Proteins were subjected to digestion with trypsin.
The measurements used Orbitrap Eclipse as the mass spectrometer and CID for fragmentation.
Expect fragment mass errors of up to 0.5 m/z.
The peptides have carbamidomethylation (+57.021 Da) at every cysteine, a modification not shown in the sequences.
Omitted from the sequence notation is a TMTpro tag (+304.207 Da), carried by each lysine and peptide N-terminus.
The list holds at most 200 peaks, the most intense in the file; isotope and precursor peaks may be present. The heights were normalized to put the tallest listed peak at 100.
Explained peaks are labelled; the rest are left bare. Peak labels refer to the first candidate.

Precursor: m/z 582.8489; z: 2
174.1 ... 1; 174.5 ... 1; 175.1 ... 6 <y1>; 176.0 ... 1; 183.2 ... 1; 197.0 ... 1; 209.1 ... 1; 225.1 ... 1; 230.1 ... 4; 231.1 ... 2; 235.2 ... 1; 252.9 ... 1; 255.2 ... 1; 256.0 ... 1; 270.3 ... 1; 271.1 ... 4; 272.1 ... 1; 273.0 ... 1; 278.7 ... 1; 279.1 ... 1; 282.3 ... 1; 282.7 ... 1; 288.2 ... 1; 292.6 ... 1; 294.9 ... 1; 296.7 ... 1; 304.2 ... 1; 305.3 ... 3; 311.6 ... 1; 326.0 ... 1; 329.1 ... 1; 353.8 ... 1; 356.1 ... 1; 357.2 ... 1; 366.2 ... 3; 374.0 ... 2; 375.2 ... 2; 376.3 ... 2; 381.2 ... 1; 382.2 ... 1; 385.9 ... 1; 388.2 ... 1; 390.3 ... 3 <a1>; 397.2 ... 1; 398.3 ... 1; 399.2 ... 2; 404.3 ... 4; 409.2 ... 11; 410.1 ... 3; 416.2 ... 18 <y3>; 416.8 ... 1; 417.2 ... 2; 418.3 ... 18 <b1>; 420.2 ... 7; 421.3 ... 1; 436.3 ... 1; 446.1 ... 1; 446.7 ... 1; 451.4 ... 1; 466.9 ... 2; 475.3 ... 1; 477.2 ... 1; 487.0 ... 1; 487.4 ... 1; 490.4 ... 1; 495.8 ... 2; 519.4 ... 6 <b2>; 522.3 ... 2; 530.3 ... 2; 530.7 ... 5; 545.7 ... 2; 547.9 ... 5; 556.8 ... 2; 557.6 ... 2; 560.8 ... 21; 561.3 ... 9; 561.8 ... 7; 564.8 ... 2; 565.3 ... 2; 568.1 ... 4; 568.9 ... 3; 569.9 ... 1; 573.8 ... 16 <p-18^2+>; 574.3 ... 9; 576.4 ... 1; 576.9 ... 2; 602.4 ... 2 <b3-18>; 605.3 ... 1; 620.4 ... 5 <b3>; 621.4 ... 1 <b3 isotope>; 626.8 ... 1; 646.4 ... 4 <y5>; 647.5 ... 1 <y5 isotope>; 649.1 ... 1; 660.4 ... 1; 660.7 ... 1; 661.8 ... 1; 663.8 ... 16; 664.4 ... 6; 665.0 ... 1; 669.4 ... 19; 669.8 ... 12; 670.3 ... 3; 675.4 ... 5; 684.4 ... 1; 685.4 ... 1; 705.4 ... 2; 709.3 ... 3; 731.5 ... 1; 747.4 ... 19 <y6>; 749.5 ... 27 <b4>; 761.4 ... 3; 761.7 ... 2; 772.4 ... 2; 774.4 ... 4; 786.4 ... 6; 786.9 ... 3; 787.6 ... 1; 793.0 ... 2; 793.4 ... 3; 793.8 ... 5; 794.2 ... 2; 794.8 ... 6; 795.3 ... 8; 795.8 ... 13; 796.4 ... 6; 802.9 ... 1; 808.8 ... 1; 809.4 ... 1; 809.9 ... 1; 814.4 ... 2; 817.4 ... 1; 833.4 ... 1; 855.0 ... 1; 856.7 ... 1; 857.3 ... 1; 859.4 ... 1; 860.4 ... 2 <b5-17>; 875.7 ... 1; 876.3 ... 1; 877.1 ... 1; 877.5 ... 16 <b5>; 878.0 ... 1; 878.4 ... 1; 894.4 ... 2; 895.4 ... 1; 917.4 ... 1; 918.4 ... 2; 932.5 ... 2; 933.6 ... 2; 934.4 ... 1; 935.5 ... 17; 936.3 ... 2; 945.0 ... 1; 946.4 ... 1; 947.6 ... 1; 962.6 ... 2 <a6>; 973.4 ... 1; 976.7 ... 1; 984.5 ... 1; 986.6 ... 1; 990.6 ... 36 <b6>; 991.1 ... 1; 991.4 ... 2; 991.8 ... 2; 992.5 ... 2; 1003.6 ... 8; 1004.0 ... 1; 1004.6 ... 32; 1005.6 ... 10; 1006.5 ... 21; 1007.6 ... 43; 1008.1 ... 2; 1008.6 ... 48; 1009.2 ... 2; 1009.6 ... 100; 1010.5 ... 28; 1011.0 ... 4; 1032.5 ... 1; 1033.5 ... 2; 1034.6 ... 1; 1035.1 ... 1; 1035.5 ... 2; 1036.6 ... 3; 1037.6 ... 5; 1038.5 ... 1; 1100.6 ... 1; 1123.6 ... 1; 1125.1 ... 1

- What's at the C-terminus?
  Arginine (R).

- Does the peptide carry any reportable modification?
  Nope.

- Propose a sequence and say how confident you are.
  LTTEQLR
P(correct): 99%

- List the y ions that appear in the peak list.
  y1, y3, y5 and y6.

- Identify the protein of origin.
  assimilatory sulfite reductase (ferredoxin) (J4032_10965, A0ABY3WN98), residues 116 to 122; the same sequence is also encoded elsewhere (other genes: 1).

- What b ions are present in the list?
  b1, b2, b3, b4, b5 and b6.